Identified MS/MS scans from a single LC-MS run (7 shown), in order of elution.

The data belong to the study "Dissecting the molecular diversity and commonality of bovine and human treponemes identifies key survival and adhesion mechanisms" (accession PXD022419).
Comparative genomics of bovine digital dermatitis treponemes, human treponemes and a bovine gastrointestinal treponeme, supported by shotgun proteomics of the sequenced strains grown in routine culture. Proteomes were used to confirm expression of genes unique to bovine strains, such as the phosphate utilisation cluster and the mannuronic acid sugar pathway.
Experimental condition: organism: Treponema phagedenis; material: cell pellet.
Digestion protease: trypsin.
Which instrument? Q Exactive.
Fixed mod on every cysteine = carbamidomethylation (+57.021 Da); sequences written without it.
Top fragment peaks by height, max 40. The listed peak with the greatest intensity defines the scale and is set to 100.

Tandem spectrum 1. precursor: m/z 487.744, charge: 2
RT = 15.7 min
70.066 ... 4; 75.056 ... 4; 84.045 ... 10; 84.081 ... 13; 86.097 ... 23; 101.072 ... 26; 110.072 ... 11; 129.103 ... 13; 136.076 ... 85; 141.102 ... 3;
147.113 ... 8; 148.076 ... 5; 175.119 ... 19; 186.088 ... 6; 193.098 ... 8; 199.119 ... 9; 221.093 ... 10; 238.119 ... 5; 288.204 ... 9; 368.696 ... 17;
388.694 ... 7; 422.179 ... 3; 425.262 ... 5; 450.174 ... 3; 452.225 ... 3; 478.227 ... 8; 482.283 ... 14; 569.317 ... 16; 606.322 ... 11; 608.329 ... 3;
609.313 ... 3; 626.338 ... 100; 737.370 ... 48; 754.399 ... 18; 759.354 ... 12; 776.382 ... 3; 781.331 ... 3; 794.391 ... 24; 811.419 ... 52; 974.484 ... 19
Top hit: YGQGSGHLR (prob. 0.99)
Matched intensity: 82% | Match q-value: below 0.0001 | Source protein: Cytidylyltransferase (FUT82_00120, A0A0B7GWJ9)
Ion assignments:
70.066 ... 4 "?"; 75.056 ... 4 "?"; 84.045 ... 10 "immonium Q-17"; 84.081 ... 13 "?"; 86.097 ... 23 "immonium L/I"; 101.072 ... 26 "immonium Q"; 110.072 ... 11 "immonium H"; 129.103 ... 13 "?"; 136.076 ... 85 "immonium Y"; 141.102 ... 3 "?";
147.113 ... 8 "?"; 148.076 ... 5 "?"; 175.119 ... 19 "y1"; 186.088 ... 6 "int(GQ)"; 193.098 ... 8 "a2"; 199.119 ... 9 "?"; 221.093 ... 10 "b2"; 238.119 ... 5 "?"; 288.204 ... 9 "y2"; 368.696 ... 17 "y7-18^2+";
388.694 ... 7 "?"; 422.179 ... 3 "?"; 425.262 ... 5 "y3"; 450.174 ... 3 "?"; 452.225 ... 3 "?"; 478.227 ... 8 "?"; 482.283 ... 14 "y4"; 569.317 ... 16 "y5"; 606.322 ... 11 "?"; 608.329 ... 3 "y6-18";
609.313 ... 3 "y6-17"; 626.338 ... 100 "y6"; 737.370 ... 48 "y7-17"; 754.399 ... 18 "y7"; 759.354 ... 12 "?"; 776.382 ... 3 "?"; 781.331 ... 3 "?"; 794.391 ... 24 "y8-17"; 811.419 ... 52 "y8"; 974.484 ... 19 "p"

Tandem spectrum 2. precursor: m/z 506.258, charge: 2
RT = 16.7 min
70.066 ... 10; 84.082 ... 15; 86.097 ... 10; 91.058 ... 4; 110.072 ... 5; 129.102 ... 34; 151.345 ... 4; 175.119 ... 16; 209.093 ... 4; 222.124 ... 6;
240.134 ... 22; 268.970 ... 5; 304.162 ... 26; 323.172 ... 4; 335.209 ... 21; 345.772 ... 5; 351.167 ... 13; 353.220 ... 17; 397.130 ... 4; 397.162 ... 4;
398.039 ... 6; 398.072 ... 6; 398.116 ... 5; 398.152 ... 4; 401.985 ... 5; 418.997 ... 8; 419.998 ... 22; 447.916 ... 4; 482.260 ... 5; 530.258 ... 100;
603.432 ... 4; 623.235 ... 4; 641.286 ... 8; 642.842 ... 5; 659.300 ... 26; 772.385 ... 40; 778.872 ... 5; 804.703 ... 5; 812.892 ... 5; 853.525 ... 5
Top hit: [Gln->pyro-Glu]-QKLEPEER (prob. 0.99)
Matched intensity: 64% | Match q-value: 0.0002 | Source protein: Serine--tRNA ligase (serS, A0A0B7GRK3)
Ion assignments:
70.066 ... 10 "immonium P"; 84.082 ... 15 "immonium K-17"; 86.097 ... 10 "immonium L/I"; 91.058 ... 4 "?"; 110.072 ... 5 "?"; 129.102 ... 34 "?"; 151.345 ... 4 "?"; 175.119 ... 16 "y1"; 209.093 ... 4 "?"; 222.124 ... 6 "b2-18";
240.134 ... 22 "b2"; 268.970 ... 5 "?"; 304.162 ... 26 "y2"; 323.172 ... 4 "?"; 335.209 ... 21 "b3-18"; 345.772 ... 5 "?"; 351.167 ... 13 "?"; 353.220 ... 17 "b3"; 397.130 ... 4 "?"; 397.162 ... 4 "?";
398.039 ... 6 "?"; 398.072 ... 6 "?"; 398.116 ... 5 "?"; 398.152 ... 4 "?"; 401.985 ... 5 "?"; 418.997 ... 8 "?"; 419.998 ... 22 "?"; 447.916 ... 4 "?"; 482.260 ... 5 "b4"; 530.258 ... 100 "y4";
603.432 ... 4 "?"; 623.235 ... 4 "?"; 641.286 ... 8 "y5-18"; 642.842 ... 5 "?"; 659.300 ... 26 "y5"; 772.385 ... 40 "y6"; 778.872 ... 5 "?"; 804.703 ... 5 "?"; 812.892 ... 5 "?"; 853.525 ... 5 "?"

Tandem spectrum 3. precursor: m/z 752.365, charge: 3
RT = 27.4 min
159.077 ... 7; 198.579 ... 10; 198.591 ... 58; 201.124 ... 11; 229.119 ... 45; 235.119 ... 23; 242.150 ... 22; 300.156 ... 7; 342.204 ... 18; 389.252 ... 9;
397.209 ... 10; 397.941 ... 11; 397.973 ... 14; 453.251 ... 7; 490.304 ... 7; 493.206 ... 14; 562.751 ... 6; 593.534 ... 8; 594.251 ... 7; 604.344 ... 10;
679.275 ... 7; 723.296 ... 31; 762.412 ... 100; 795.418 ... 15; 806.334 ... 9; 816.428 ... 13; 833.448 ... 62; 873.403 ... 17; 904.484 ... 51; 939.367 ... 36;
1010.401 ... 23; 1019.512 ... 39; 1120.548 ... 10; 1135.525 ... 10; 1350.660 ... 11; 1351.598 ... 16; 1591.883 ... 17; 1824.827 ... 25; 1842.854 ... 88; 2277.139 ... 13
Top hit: IDIAPHEETETDAAGTNTNKK (prob. 0.99)
Matched intensity: 72% | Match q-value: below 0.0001
Ion assignments:
159.077 ... 7 "int(GT)"; 198.579 ... 10 "?"; 198.591 ... 58 "?"; 201.124 ... 11 "a2"; 229.119 ... 45 "b2"; 235.119 ... 23 "int(PH)"; 242.150 ... 22 "?"; 300.156 ... 7 "int(DIA)"; 342.204 ... 18 "b3"; 389.252 ... 9 "y3";
397.209 ... 10 "int(DIAP)"; 397.941 ... 11 "?"; 397.973 ... 14 "?"; 453.251 ... 7 "?"; 490.304 ... 7 "y4"; 493.206 ... 14 "int(PHEE)"; 562.751 ... 6 "?"; 593.534 ... 8 "?"; 594.251 ... 7 "int(PHEET)"; 604.344 ... 10 "y5";
679.275 ... 7 "?"; 723.296 ... 31 "int(PHEETE)"; 762.412 ... 100 "y7"; 795.418 ... 15 "?"; 806.334 ... 9 "?"; 816.428 ... 13 "y8-17"; 833.448 ... 62 "y8"; 873.403 ... 17 "y16^2+"; 904.484 ... 51 "y9"; 939.367 ... 36 "?";
1010.401 ... 23 "?"; 1019.512 ... 39 "y10"; 1120.548 ... 10 "y11"; 1135.525 ... 10 "b10"; 1350.660 ... 11 "y13"; 1351.598 ... 16 "b12"; 1591.883 ... 17 "?"; 1824.827 ... 25 "y17-18"; 1842.854 ... 88 "y17"; 2277.139 ... 13 "?"

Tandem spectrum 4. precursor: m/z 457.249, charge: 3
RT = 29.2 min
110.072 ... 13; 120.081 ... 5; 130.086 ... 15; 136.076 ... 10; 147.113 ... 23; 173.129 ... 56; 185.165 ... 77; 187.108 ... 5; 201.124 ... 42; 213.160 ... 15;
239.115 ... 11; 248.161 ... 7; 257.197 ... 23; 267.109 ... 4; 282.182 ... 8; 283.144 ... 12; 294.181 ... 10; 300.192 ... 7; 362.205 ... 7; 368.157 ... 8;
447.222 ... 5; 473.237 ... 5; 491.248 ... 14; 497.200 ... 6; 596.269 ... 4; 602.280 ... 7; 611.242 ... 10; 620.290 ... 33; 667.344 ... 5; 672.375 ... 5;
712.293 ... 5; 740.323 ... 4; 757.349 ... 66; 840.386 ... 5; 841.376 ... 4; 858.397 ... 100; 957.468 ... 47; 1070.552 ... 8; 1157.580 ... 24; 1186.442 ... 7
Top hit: LVSLVTHEENTK (prob. 0.99)
Matched intensity: 86% | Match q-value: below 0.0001 | Source protein: Flagellar motor switch protein FliN (fliN, A0A0B7H0B5)
Ion assignments:
110.072 ... 13 "immonium H"; 120.081 ... 5 "?"; 130.086 ... 15 "y1-17"; 136.076 ... 10 "?"; 147.113 ... 23 "y1"; 173.129 ... 56 "int(SL-28)"; 185.165 ... 77 "a2"; 187.108 ... 5 "int(VS)"; 201.124 ... 42 "int(SL)"; 213.160 ... 15 "b2";
239.115 ... 11 "int(TH)"; 248.161 ... 7 "y2"; 257.197 ... 23 "?"; 267.109 ... 4 "int(HE)"; 282.182 ... 8 "b3-18"; 283.144 ... 12 "?"; 294.181 ... 10 "?"; 300.192 ... 7 "b3"; 362.205 ... 7 "y3"; 368.157 ... 8 "int(THE)";
447.222 ... 5 "?"; 473.237 ... 5 "y4-18"; 491.248 ... 14 "y4"; 497.200 ... 6 "int(THEE)"; 596.269 ... 4 "?"; 602.280 ... 7 "y5-18"; 611.242 ... 10 "?"; 620.290 ... 33 "y5"; 667.344 ... 5 "?"; 672.375 ... 5 "?";
712.293 ... 5 "?"; 740.323 ... 4 "y6-17"; 757.349 ... 66 "y6"; 840.386 ... 5 "y7-18"; 841.376 ... 4 "y7-17"; 858.397 ... 100 "y7"; 957.468 ... 47 "y8"; 1070.552 ... 8 "y9"; 1157.580 ... 24 "y10"; 1186.442 ... 7 "?"

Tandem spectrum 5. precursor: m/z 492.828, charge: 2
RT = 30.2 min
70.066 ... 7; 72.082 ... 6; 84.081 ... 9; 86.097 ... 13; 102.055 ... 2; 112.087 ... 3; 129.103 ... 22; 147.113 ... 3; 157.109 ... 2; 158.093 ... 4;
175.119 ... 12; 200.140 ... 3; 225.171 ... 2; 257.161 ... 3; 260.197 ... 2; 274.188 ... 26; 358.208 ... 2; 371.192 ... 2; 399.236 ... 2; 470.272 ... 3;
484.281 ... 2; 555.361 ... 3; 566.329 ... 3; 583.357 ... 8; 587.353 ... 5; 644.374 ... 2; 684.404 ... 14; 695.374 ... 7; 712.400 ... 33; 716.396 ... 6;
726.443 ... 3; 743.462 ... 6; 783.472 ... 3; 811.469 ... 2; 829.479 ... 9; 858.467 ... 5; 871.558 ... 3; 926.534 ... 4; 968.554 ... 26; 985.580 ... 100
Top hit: IKQELILK (prob. 0.90)
Matched intensity: 17% | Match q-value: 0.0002 | Source protein: Nicotinate phosphoribosyltransferase (pncB, A0A0B7H075)
Ion assignments:
70.066 ... 7 "?"; 72.082 ... 6 "?"; 84.081 ... 9 "immonium K-17"; 86.097 ... 13 "immonium L/I"; 102.055 ... 2 "immonium E"; 112.087 ... 3 "?"; 129.103 ... 22 "y1-18"; 147.113 ... 3 "y1"; 157.109 ... 2 "?"; 158.093 ... 4 "?";
175.119 ... 12 "?"; 200.140 ... 3 "?"; 225.171 ... 2 "?"; 257.161 ... 3 "?"; 260.197 ... 2 "y2"; 274.188 ... 26 "?"; 358.208 ... 2 "?"; 371.192 ... 2 "?"; 399.236 ... 2 "?"; 470.272 ... 3 "?";
484.281 ... 2 "?"; 555.361 ... 3 "?"; 566.329 ... 3 "?"; 583.357 ... 8 "?"; 587.353 ... 5 "?"; 644.374 ... 2 "?"; 684.404 ... 14 "?"; 695.374 ... 7 "?"; 712.400 ... 33 "?"; 716.396 ... 6 "?";
726.443 ... 3 "y6-17"; 743.462 ... 6 "y6"; 783.472 ... 3 "?"; 811.469 ... 2 "?"; 829.479 ... 9 "?"; 858.467 ... 5 "?"; 871.558 ... 3 "y7"; 926.534 ... 4 "?"; 968.554 ... 26 "?"; 985.580 ... 100 "?"
Probably mixed in: RLEALEVR (2+), giving 175.119 -> y1; 274.188 -> y2; 399.236 -> b3; 470.272 -> b4; 583.357 -> b5; 587.353 -> y5; 712.400 -> b6; 716.396 -> y6; 811.469 -> b7; 829.479 -> y7

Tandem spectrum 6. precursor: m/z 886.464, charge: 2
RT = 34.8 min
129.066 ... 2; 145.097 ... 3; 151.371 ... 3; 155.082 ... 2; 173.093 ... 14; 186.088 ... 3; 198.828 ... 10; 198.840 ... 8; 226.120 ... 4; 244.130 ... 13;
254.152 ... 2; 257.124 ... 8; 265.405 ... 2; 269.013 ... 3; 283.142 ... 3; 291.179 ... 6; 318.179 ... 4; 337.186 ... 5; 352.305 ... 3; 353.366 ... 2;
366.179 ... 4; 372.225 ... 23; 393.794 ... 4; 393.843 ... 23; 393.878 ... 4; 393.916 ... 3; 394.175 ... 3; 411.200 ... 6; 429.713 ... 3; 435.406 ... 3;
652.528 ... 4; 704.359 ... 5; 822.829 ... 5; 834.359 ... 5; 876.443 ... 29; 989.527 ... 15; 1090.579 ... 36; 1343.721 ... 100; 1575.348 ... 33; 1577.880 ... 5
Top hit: TAAGQPGVTLTASSGTPGAK (prob. 0.90)
Matched intensity: 65% | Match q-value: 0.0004
Ion assignments:
129.066 ... 2 "int(AG)"; 145.097 ... 3 "a2"; 151.371 ... 3 "?"; 155.082 ... 2 "b2-18"; 173.093 ... 14 "b2"; 186.088 ... 3 "int(GQ)"; 198.828 ... 10 "?"; 198.840 ... 8 "?"; 226.120 ... 4 "b3-18"; 244.130 ... 13 "b3";
254.152 ... 2 "int(PGV)"; 257.124 ... 8 "int(AGQ)"; 265.405 ... 2 "?"; 269.013 ... 3 "?"; 283.142 ... 3 "b4-18"; 291.179 ... 6 "?"; 318.179 ... 4 "?"; 337.186 ... 5 "?"; 352.305 ... 3 "?"; 353.366 ... 2 "?";
366.179 ... 4 "?"; 372.225 ... 23 "y4"; 393.794 ... 4 "?"; 393.843 ... 23 "?"; 393.878 ... 4 "?"; 393.916 ... 3 "?"; 394.175 ... 3 "?"; 411.200 ... 6 "b5-18"; 429.713 ... 3 "?"; 435.406 ... 3 "?";
652.528 ... 4 "?"; 704.359 ... 5 "y8"; 822.829 ... 5 "?"; 834.359 ... 5 "?"; 876.443 ... 29 "y10"; 989.527 ... 15 "y11"; 1090.579 ... 36 "y12"; 1343.721 ... 100 "y15"; 1575.348 ... 33 "?"; 1577.880 ... 5 "?"

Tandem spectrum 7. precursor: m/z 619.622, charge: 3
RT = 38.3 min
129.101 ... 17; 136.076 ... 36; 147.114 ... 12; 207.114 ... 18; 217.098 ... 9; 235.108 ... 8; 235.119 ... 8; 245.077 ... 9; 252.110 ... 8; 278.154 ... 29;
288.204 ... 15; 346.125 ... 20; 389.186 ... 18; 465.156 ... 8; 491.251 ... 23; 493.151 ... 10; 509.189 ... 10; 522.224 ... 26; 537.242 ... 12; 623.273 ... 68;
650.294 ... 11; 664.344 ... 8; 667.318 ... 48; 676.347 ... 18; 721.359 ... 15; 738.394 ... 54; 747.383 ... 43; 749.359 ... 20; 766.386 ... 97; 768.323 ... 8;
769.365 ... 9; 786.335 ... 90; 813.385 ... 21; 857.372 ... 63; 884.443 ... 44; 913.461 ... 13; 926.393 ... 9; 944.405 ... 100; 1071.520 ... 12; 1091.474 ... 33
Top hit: KTHNEGVFSAYTDEMK (prob. 0.99)
Matched intensity: 77% | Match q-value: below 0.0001 | Source protein: Formate acetyltransferase (pflB, A0AAE6IX37)
Ion assignments:
129.101 ... 17 "?"; 136.076 ... 36 "immonium Y"; 147.114 ... 12 "y1"; 207.114 ... 18 "int(FS-28)"; 217.098 ... 9 "int(FS-18)"; 235.108 ... 8 "int(FS)"; 235.119 ... 8 "?"; 245.077 ... 9 "int(DE)"; 252.110 ... 8 "int(HN)"; 278.154 ... 29 "y2";
288.204 ... 15 "?"; 346.125 ... 20 "int(TDE)"; 389.186 ... 18 "y3-18"; 465.156 ... 8 "?"; 491.251 ... 23 "?"; 493.151 ... 10 "?"; 509.189 ... 10 "int(YTDE)"; 522.224 ... 26 "y4"; 537.242 ... 12 "?"; 623.273 ... 68 "y5";
650.294 ... 11 "b6-17"; 664.344 ... 8 "?"; 667.318 ... 48 "b6"; 676.347 ... 18 "?"; 721.359 ... 15 "?"; 738.394 ... 54 "a7"; 747.383 ... 43 "?"; 749.359 ... 20 "b7-17"; 766.386 ... 97 "b7"; 768.323 ... 8 "y6-18";
769.365 ... 9 "?"; 786.335 ... 90 "y6"; 813.385 ... 21 "?"; 857.372 ... 63 "y7"; 884.443 ... 44 "?"; 913.461 ... 13 "b8"; 926.393 ... 9 "y8-18"; 944.405 ... 100 "y8"; 1071.520 ... 12 "b10"; 1091.474 ... 33 "y9"